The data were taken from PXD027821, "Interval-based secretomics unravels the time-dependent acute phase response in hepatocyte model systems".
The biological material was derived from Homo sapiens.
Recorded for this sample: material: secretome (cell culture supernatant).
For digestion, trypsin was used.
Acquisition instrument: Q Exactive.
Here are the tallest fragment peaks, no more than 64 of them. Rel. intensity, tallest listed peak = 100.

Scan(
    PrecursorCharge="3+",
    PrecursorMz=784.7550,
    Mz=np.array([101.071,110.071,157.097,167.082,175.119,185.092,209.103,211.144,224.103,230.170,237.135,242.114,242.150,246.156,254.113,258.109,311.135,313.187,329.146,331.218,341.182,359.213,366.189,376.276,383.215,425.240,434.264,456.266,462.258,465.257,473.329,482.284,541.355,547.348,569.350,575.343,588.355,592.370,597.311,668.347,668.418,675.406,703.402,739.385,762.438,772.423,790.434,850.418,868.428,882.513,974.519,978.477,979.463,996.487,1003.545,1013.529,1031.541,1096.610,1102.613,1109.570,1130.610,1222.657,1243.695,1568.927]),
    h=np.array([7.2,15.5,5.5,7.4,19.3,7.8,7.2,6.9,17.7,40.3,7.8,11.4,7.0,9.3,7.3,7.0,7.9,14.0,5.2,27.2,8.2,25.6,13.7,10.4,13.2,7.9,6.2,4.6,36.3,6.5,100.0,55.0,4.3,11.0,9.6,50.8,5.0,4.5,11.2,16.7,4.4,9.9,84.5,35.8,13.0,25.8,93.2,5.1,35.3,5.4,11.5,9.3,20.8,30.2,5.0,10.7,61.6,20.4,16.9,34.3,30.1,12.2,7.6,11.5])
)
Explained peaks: 175.119: y(1), 246.156: y(2), 383.215: y(3), 482.284: y(4), 597.311: y(5), 668.347: y(6), 739.385: y(7), 868.428: y(8), 996.487: y(9), 1109.570: y(10), 1222.657: y(11), 331.218: b(1), 462.258: b(2), 575.343: b(3), 703.402: b(4), 790.434: b(5), 974.519: b(7), 1031.541: b(8), 1130.610: b(9), 1243.695: b(10), 366.189: y(3)-17, 465.257: y(4)-17, 850.418: y(8)-18, 978.477: y(9)-18, 979.463: y(9)-17, 772.423: b(5)-18, 1013.529: b(8)-18, 434.264: a(2), 547.348: a(3), 675.406: a(4), 762.438: a(5), 1003.545: a(8), 1102.613: a(9), 157.097: GV internal, 167.082: SP-18 internal, 185.092: SP internal, 209.103: HA internal, 224.103: PSG-18 internal, 237.135: VH internal, 242.114: PSG internal, 242.150: IQ internal, 258.109: QE internal, 311.135: QEA-18 internal, 329.146: QEA internal, 341.182: PSGV internal, 101.071: imm(Q), 110.071: imm(H), 230.170: tag ion
Hits:
#1 [TMT6plex]-TMIQSPSGVILQEAADVHAR | near certain
Mods: a TMT 6/10/11-plex tag on the N-terminus; Molecular formula: C98[13C]4H171N28[15N]O32S; Calculated mass: 2351.2470 Da; Error: -1.6 ppm; Cleavages seen: 18 of 19; Order taken from the database: P6-S7